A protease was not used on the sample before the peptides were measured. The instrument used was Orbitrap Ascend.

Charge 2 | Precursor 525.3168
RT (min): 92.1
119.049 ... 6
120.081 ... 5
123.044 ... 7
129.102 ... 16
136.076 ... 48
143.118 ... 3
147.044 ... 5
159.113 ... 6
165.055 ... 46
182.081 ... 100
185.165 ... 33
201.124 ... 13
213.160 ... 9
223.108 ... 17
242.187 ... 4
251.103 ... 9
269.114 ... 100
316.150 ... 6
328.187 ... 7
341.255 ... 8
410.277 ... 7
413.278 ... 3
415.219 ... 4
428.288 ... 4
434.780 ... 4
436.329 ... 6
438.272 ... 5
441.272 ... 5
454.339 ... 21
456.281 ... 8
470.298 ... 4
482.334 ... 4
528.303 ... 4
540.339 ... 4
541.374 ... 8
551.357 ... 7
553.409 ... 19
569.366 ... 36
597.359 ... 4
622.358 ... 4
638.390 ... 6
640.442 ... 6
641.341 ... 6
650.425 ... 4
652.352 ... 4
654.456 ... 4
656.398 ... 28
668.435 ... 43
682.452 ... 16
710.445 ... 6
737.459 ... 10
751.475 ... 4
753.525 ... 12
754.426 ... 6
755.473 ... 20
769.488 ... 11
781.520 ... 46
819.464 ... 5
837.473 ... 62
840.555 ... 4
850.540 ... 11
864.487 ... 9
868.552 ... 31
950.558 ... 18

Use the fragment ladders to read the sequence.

Given a precursor m/z of 525.3168 and a charge of 2+, the neutral mass equals 1048.619 Da.

y-ion series, C-terminus onward, starting at 19.018 (water plus a proton):
y1 182.081: +163.063 = Y
y2 269.114: +87.033 = S
y ion 837.473: +568.359 = an open gap
y ion 950.558: +113.085 = L/I
Beyond the last y ion, up to the whole peptide (MH+): 99.07 = V

b ions: N-terminus first, starting mass one proton (1.007):
b2 213.160: +212.153 = possibly L/I + V (order not shown)
b3 341.255: +128.095 = K
b4 454.339: +113.084 = L/I
b5 553.409: +99.070 = V
b6 668.435: +115.026 = D
b7 781.520: +113.085 = L/I
b8 868.552: +87.032 = S
Delta (MH+ - H2O - last b): 163.06 = Y

For the matched peptide, VLKLVDISY, the calculated mass is 1048.617 Da. Telling L from I takes more than these masses.

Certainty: very high
Fragment matches:
182.081 → y1
269.114 → y2
837.473 → y7
136.076 → immonium Y
781.520 → b7
668.435 → b6
185.165 → a2
868.552 → b8
454.339 → b4
553.409 → b5
950.558 → y8
201.124 → int. IS
753.525 → a7
850.540 → b8-H2O
213.160 → b2
251.103 → y2-H2O
456.281 → int. KLVD
341.255 → b3
328.187 → int. LVD
436.329 → b4-H2O
316.150 → int. DIS
640.442 → a6
441.272 → int. LVDI
819.464 → y7-H2O
434.780 → b8++
242.187 → int. LK
415.219 → int. VDIS
650.425 → b6-H2O
840.555 → a8